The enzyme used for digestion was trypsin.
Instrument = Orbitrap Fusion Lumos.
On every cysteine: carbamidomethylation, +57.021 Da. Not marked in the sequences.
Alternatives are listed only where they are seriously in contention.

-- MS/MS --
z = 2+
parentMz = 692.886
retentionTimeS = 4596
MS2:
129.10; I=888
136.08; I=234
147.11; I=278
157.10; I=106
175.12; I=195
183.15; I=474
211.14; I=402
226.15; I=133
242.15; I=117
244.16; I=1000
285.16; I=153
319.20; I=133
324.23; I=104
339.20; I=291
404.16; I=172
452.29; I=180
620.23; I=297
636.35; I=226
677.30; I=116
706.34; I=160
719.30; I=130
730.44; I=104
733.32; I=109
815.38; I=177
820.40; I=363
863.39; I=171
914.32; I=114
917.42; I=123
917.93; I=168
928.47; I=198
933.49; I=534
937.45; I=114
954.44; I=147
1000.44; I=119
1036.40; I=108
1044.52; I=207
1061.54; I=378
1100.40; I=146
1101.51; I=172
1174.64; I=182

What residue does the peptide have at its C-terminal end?
K, that is, lysine.

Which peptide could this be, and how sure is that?
LPIQLESAVDTAK
Estimated probability: 99%

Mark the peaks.
147.11  y1 +K
319.20  y3 +TA
820.40  y8
933.49  y9 +L
1061.54  y10 +Q
1174.64  y11 +I
636.35  y12^2 +P
211.14  b2 +LP
324.23  b3 +I
452.29  b4 +Q
129.10  y1-H2O
1044.52  y10-NH3
183.15  a2
339.20  int(PIQ)

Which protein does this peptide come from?
Muscarinic acetylcholine receptor M3 (CHRM3, P20309), residues 427 to 439.

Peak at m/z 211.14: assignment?
Ion: b2. m/z: 211.14. Corresponds to the first 2 residues (LP), charge 1+.